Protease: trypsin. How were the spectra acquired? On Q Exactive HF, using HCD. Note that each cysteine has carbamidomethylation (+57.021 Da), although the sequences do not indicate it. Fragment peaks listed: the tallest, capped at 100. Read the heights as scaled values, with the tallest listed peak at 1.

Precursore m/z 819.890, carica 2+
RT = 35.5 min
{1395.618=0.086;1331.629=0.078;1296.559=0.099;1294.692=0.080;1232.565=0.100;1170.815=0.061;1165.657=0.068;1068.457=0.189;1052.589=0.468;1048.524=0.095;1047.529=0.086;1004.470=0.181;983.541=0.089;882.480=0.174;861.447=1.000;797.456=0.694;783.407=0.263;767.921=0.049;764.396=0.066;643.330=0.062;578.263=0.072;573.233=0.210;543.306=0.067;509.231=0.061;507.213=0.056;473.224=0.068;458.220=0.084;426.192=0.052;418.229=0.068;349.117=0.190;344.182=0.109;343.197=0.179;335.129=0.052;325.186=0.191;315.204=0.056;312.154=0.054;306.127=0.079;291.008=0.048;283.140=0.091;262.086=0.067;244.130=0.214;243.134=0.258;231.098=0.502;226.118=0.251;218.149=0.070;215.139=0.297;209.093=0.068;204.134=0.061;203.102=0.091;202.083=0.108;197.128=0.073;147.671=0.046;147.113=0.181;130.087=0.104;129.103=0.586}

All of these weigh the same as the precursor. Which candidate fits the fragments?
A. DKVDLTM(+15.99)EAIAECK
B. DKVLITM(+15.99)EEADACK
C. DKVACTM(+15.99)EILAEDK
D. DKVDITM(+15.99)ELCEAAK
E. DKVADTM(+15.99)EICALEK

Answer: D
Matching b and y ions: 6 for A, 4 for B, 4 for C, 9 for D and 4 for E.

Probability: 0.99
Ion assignments: 129.103 y1-H2O+; 226.118 b2-H2O+; 244.130 b2+; 325.186 b3-H2O+; 1068.457 y9+; 1004.470 y9-CH4SO+; 147.113 y1+; 343.197 b3+; 130.087 y1-NH3+; 1296.559 y11+; 458.220 b4+; 578.263 y5+; 218.149 y2+; 418.229 y4+; 315.204 a3+